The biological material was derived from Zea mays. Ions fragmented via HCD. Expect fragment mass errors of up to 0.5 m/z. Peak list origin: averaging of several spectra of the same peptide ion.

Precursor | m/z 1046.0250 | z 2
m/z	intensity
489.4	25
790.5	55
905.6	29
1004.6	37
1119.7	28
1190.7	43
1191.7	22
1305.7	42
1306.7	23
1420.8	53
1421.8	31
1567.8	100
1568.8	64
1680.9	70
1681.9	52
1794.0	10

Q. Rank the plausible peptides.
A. SPLIIFDDADVDMAVNLSR
How sure: confident, 99%

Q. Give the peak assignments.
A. y4 489.4, y7 790.5, y8 905.6, y9 1004.6, y10 1119.7, y11 1190.7, y12 1305.7, y13 1420.8, y14 1567.8, y15 1680.9, y16 1794.0, y11 M+1 1191.7, y12 M+1 1306.7, y13 M+1 1421.8, y14 M+1 1568.8, y15 M+1 1681.9